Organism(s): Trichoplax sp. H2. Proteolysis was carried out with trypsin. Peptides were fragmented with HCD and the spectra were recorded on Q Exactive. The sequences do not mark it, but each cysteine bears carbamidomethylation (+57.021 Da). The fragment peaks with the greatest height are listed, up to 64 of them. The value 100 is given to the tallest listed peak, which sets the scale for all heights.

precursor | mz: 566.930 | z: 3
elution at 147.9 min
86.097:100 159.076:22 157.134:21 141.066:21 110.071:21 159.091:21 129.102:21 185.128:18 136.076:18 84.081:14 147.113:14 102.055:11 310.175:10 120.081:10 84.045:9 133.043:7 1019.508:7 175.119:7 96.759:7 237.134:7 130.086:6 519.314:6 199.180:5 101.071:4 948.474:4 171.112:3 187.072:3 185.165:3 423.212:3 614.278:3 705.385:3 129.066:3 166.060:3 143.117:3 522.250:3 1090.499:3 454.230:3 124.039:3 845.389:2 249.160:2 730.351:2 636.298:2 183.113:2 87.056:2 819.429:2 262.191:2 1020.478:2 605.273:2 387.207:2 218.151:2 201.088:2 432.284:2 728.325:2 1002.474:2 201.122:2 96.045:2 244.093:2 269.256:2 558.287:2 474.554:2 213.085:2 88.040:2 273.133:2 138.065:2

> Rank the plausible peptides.
GEWVHPEIDNPDYK (99%)

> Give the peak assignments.
84.045  immonium E-H2O
84.081  immonium K-NH3
86.097  immonium L/I
87.056  immonium N
88.040  immonium D
102.055  immonium E
110.071  immonium H
129.102  y1-H2O
130.086  y1-NH3
136.076  immonium Y
147.113  y1
159.076  a2
159.091  immonium W
187.072  b2
213.085  PD internal
237.134  VH internal
310.175  y2
423.212  WVH internal
522.250  y4
605.273  y10-H2O²⁺
614.278  y10²⁺
636.298  y5
948.474  b8
1090.499  y9
Probably mixed in: IAENWSTLAK [z=2] - b2 185.128, y2 218.151, y4 432.284, y5 519.314, y7 819.429, y9 1019.508